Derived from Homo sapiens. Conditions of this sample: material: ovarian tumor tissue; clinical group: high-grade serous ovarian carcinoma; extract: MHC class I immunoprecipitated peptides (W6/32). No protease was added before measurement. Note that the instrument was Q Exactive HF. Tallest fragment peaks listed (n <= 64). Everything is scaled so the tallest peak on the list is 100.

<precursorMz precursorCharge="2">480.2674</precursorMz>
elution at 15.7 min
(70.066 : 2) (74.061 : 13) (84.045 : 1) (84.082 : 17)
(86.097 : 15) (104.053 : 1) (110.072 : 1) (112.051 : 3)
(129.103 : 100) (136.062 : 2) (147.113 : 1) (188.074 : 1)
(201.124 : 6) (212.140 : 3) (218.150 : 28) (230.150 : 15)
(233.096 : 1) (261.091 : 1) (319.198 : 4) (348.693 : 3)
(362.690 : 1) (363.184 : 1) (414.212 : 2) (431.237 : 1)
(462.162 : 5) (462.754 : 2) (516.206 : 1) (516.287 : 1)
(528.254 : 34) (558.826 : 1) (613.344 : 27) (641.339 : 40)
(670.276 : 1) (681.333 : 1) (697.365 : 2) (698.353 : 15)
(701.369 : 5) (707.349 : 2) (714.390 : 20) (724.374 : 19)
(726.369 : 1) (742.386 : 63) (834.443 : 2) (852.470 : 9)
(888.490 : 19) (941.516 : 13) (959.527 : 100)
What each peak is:
74.061 Imm-T
84.045 Imm-E-H2O
84.082 Imm-K-NH3
86.097 Imm-L/I
201.124 y2-NH3
218.150 y2
319.198 y3
362.690 b7-H2O^2+
363.184 b7-NH3^2+
414.212 b4
528.254 b5
613.344 a6
641.339 b6
714.390 a7
724.374 b7-H2O
742.386 b7
852.470 b8-H2O
959.527 precursor
Likeliest peptide: REAGNLTKA (confidence 99%)
Chemical formula: C39H70N14O14; Mass error: +0.7 ppm; Explained intensity: 66%; Bonds covered: 4 of 8; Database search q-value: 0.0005; Neutral mass: 958.520 Da; Stretches of unproven order: R1-G4, K8-A9